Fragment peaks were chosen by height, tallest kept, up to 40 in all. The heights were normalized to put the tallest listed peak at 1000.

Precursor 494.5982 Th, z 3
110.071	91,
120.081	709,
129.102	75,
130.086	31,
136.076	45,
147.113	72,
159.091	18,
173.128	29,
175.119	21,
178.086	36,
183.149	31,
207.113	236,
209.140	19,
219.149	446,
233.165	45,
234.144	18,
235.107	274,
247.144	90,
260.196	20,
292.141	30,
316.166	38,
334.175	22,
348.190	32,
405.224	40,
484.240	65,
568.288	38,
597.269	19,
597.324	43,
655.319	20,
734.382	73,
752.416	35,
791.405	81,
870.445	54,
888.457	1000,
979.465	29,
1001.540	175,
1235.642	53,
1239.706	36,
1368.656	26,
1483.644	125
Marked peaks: 147.113 [y1 +K] | 234.144 [y2 +S] | 484.240 [y4 +YS] | 597.324 [y5 +I] | 734.382 [y6 +H] | 791.405 [y7 +G] | 888.457 [y8 +P] | 1001.540 [y9 +L] | 1235.642 [y11 +SF] | 247.144 [b2 +FV] | 334.175 [b3 +S] | 129.102 [y1-H2O] | 130.086 [y1-NH3] | 870.445 [y8-H2O] | 316.166 [b3-H2O] | 219.149 [a2] | 207.113 [SF-CO internal] | 235.107 [SF internal] | 292.141 [PGH internal] | 348.190 [SFL internal] | 405.224 [LPGH internal] | 568.288 [PGHIY internal] | 655.319 [PGHIYS internal] | 110.071 [immonium H] | 120.081 [immonium F] | 136.076 [immonium Y]
Rank 1: FVSFLPGHIYSSK
Estimated probability: 99%
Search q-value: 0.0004
Measured neutral mass: 1480.773 Da
Residues whose order the peaks leave open: F1-V2, Y10-S11

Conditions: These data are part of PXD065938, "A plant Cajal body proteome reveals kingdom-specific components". Material from Nicotiana benthamiana was analysed. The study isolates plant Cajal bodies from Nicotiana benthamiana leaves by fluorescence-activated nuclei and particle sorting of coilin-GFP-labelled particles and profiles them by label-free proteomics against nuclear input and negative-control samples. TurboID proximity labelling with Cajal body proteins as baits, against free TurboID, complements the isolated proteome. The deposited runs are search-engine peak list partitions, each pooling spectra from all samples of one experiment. Proteolysis was carried out with trypsin. Fragments with a clear isotope pattern were recalculated as singly charged ions.